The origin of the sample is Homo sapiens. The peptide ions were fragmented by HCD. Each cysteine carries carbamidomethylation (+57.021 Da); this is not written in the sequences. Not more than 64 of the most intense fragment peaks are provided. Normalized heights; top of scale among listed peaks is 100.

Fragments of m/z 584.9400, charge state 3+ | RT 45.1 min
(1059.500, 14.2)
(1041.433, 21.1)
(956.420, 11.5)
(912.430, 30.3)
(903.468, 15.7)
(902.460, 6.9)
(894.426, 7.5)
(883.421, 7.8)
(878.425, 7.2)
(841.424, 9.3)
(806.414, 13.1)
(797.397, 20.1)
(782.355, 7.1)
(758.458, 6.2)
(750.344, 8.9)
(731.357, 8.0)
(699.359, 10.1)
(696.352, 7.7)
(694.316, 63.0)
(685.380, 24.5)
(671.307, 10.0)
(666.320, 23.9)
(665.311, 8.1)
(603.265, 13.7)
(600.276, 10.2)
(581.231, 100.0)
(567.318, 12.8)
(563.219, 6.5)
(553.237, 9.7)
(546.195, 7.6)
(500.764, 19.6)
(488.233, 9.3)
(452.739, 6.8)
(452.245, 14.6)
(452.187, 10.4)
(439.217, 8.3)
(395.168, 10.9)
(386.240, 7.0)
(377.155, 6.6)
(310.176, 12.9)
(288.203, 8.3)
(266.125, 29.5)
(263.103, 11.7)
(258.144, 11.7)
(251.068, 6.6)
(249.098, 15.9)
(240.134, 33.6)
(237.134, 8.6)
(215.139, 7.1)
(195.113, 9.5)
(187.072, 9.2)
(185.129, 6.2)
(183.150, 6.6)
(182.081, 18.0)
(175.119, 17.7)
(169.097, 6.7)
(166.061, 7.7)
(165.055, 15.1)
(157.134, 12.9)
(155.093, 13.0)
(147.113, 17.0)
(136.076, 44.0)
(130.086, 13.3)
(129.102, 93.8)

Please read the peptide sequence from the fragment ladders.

The precursor ion at m/z 584.9400 carries charge 3+, so its neutral mass is 1751.798 Da.

y series, C-terminal residue first, counted from water plus a proton (19.018):
y1 182.081: +163.063 = Y
y2 310.176: +128.095 = K
y3 439.217: +129.041 = E
y4 567.318: +128.101 = K
y5 696.352: +129.034 = E
y6 797.397: +101.045 = T
y7 912.430: +115.033 = D
y8 1059.500: +147.070 = F
Last y -> MH+ (whole peptide): 693.31 = an unassigned stretch

In the b series, reading runs from the N-terminus and begins at a proton (1.007):
b2 266.125: +265.118 = perhaps H + Q (order unknown)
b3 395.168: +129.043 = E
b4 452.187: +57.019 = G
b5 581.231: +129.044 = E
b6 694.316: +113.085 = L/I
b8 956.420: +262.104 = perhaps D + F (order unknown)

Partial sequence: <gap 265.118>EGELFDTEKEKY. I and L are not distinguished.

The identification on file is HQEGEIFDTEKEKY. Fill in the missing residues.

Gap 265.118 -> HQ (265.117)
The peptide's calculated mass is 1751.800 Da.

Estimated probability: 99%
Annotated peaks: 581.231 b5, 694.316 b6, 136.076 Y immonium, 240.134 int(EK-H2O), 912.430 y7, 266.125 b2, 666.320 a6, 797.397 y6, 182.081 y1, 249.098 b2-NH3, 1059.500 y8, 310.176 y2, 567.318 y4, 263.103 int(FD), 258.144 int(EK), 956.420 b8, 395.168 b3, 452.187 b4, 671.307 y11-NH3++, 553.237 a5, 488.233 int(TEKE), 187.072 int(EG), 439.217 y3, 696.352 y5, 894.426 y7-H2O, 386.240 int(KEK), 377.155 b3-H2O, 563.219 b5-H2O